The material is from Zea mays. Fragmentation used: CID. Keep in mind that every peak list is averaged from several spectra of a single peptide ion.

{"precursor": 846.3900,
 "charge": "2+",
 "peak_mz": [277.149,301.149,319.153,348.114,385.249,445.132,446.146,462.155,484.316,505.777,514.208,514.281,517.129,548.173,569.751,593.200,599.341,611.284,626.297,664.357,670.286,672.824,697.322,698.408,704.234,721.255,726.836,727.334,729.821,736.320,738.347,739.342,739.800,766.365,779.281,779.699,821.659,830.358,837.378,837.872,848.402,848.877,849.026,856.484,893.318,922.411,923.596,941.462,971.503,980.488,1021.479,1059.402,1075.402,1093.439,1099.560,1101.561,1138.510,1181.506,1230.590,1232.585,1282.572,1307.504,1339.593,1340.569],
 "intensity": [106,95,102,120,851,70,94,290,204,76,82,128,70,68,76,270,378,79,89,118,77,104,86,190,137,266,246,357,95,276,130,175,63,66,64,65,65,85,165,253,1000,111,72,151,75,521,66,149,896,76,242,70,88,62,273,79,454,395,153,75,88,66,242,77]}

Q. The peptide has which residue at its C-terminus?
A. The residue is arginine (R).

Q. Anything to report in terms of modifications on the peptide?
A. Yes, this peptide has deamidation on N7.

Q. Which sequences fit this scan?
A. {"SEMNMQN(deam)GTVDVPIR": 0.99}

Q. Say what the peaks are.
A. 348.114 = b3; 385.249 = y3; 445.132 = b4-NH3; 462.155 = b4; 484.316 = y4; 593.200 = b5; 599.341 = y5; 672.824 = y12(2+); 698.408 = y6; 704.234 = b6-NH3; 721.255 = b6; 729.821 = y13-NH3(2+); 738.347 = y13(2+); 837.378 = precursor-H2O(2+); 837.872 = precursor-NH3(2+); 856.484 = y8; 893.318 = b8; 971.503 = y9; 1075.402 = b10-H2O; 1093.439 = b10; 1099.560 = y10; 1230.590 = y11; 1307.504 = b12